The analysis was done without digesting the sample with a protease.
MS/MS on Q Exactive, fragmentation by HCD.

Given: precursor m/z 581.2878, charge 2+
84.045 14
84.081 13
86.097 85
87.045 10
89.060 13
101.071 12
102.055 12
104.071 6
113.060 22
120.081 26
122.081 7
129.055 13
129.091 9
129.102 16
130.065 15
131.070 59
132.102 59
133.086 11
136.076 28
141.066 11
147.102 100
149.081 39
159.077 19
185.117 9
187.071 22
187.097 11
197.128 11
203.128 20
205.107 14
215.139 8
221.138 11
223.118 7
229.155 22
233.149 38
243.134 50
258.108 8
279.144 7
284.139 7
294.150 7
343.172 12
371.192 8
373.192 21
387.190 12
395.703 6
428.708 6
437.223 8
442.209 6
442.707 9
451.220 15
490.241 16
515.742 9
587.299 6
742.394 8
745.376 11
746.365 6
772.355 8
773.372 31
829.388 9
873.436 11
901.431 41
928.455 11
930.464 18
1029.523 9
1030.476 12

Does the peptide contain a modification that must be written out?
No reportable modification.

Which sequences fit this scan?
1. GERFPWQEL 99%

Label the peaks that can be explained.
84.05,imm. E-H2O
86.10,imm. L/I
101.07,imm. Q
102.06,imm. E
120.08,imm. F
132.10,y1
159.08,a2
187.07,b2
243.13,y2-H2O
294.15,b5++
343.17,b3
371.19,y3-H2O
387.19,b6++
442.71,b7-NH3++
451.22,b7++
490.24,b4
515.74,b8++
587.30,b5
745.38,a6
773.37,b6
873.44,a7
901.43,b7
1030.48,b8

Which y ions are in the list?
y1.

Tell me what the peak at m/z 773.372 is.
For m/z 773.372, the assignment is b6: the first 6 residues (GERFPW), charge 1+.